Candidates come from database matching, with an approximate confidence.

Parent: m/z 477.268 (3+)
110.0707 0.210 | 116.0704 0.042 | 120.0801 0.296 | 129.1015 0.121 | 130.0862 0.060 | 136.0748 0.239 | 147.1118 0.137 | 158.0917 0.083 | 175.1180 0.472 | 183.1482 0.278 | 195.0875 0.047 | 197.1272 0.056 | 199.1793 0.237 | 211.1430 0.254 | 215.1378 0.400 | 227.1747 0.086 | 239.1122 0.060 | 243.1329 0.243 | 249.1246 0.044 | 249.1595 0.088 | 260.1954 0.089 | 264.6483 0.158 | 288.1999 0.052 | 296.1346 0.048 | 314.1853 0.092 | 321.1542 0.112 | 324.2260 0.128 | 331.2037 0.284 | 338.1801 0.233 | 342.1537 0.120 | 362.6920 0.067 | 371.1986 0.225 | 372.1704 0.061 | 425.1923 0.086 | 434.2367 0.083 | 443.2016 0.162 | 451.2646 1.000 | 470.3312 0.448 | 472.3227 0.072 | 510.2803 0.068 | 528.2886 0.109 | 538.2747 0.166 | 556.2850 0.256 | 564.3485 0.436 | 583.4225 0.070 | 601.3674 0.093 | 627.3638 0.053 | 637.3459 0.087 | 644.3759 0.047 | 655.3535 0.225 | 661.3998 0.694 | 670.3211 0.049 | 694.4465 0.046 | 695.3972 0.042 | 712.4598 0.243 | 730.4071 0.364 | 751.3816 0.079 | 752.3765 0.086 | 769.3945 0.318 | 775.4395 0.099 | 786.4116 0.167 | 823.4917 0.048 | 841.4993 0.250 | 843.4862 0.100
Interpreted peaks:
175.12  y1+ +R
338.18  y2+ +Y
451.26  y3+ +L
564.35  y4+ +L
661.40  y5+ +P
331.20  y5++
775.44  y6+ +N
342.15  b3+ +FGH
443.20  b4+ +T
556.29  b5+ +L
655.35  b6+ +V
769.39  b7+ +N
158.09  y1-NH3+
321.15  y2-NH3+
434.24  y3-NH3+
644.38  y5-NH3+
425.19  b4-H2O+
538.27  b5-H2O+
637.35  b6-H2O+
751.38  b7-H2O+
528.29  a5+
183.15  internal PL-CO
195.09  internal GH
197.13  internal TL-H2O
199.18  internal LL-CO
211.14  internal PL
215.14  internal TL
227.17  internal LL
239.11  internal HT
296.13  internal GHT
324.23  internal PLL
110.07  Imm-H
120.08  Imm-F
136.07  Imm-Y
ID: FGHTLVNPLLYR
Confidence in the match: confident
Could also be: nothing close
Theoretical neutral mass: 1428.7878 Da | Explained intensity: 67% | Backbone bonds with an ion: 9 of 11 | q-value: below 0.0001 | Measured neutral mass: 1428.782 Da

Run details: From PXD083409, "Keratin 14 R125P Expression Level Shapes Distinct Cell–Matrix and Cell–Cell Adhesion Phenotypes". Taxonomy: Homo sapiens. Conditions of this sample: material: integrin adhesion complexes from keratinocytes; time: 72 h culture; extract: DTBP-crosslinked integrin adhesion complex isolation, in-gel trypsin digestion. The peptides result from digestion with trypsin. These spectra were measured on Q Exactive HF.